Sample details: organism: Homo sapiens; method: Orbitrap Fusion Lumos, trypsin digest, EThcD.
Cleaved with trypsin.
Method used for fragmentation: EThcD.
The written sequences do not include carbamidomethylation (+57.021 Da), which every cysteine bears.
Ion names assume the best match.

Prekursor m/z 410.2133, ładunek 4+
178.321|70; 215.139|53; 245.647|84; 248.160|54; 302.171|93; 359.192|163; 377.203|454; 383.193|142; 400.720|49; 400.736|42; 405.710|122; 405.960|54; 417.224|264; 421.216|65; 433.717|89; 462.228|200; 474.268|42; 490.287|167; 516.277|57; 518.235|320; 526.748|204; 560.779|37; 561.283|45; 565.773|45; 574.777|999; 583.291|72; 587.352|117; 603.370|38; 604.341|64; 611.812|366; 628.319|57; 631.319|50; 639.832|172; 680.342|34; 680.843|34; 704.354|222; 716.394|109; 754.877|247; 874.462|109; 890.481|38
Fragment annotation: [(248.160, "y2 +TK"), (377.203, "y3 +E"), (490.287, "y4 +I"), (245.647, "y4^2+"), (603.370, "y5 +L"), (890.481, "y8 +TGE"), (474.268, "z4"), (587.352, "z5 +L"), (716.394, "z6 +E"), (874.462, "z8 +TG"), (611.812, "z11^2+ +NPH"), (680.342, "z12^2+ +H"), (518.235, "b9^2+"), (574.777, "b10^2+ +L"), (631.319, "b11^2+ +I"), (421.216, "b11^3+"), (417.224, "c3 +VYH"), (628.319, "c5 +NP"), (383.193, "c6^2+ +H"), (433.717, "c7^2+ +T"), (462.228, "c8^2+ +G"), (526.748, "c9^2+ +E"), (583.291, "c10^2+ +L"), (639.832, "c11^2+ +I"), (704.354, "c12^2+ +E"), (754.877, "c13^2+ +T"), (359.192, "y3-H2O"), (565.773, "b10-H2O^2+"), (405.710, "precursor-H2O^4+"), (405.960, "precursor-H2O^4+ iso1"), (680.843, "z12^2+ iso1")]
Peptide matches:
* VYHNPHTGELIETK: 99%
Monoisotopic mass: 1636.8209 Da | Precursor mass error: +1.9 ppm | Bonds covered: 11 of 13 | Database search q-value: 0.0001 | Order taken from the database: V1-Y2, N4-P5